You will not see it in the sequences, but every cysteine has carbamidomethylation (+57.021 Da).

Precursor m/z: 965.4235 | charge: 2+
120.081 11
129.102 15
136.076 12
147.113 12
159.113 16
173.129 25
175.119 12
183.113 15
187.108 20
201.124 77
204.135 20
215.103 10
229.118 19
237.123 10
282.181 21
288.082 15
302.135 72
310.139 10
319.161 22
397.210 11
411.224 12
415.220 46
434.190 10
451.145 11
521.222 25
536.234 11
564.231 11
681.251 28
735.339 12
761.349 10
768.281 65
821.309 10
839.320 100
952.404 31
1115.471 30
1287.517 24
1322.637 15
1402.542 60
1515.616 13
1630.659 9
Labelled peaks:
* 129.102 = y1-H2O
* 136.076 = immonium Y
* 147.113 = y1
* 173.129 = a2
* 183.113 = b2-H2O
* 187.108 = y2-NH3
* 201.124 = b2
* 204.135 = y2
* 215.103 = internal-VD
* 229.118 = internal-DL
* 282.181 = b3-H2O
* 288.082 = internal-N[Deamidated]GD
* 302.135 = y3-NH3
* 319.161 = y3
* 397.210 = b4-H2O
* 415.220 = b4
* 434.190 = y4
* 451.145 = internal-N[Deamidated]GDY
* 521.222 = y5
* 681.251 = y6
* 768.281 = y7
* 821.309 = y8-H2O
* 839.320 = y8
* 952.404 = y9
* 1115.471 = y10
* 1287.517 = y12
* 1402.542 = y13
* 1515.616 = y14
* 1630.659 = y15
ID: ISVDLN[Deamidated]GDYIASCSDDGK (confident)
Mods: deamidation on N6; Chemical formula: C79H124N20O34S; Calculated monoisotopic mass: 1928.8310 Da; Precursor mass error: +0.8 ppm; Explained intensity: 86%; Bonds covered: 15 of 17; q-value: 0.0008

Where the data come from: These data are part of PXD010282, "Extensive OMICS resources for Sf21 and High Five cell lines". Species listed for the study: Spodoptera frugiperda and Trichoplusia ni. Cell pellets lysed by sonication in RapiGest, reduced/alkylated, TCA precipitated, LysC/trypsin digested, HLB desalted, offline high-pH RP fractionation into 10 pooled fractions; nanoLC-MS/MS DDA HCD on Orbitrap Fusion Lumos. Conditions of this sample: strain: Sf21; material: cells; extract: tryptic peptides, high pH reversed-phase prefractionated; method: MaxQuant Andromeda peak list, HCD FTMS. Cleaved with trypsin. Charge deconvolution was applied to those fragments whose charge was readable.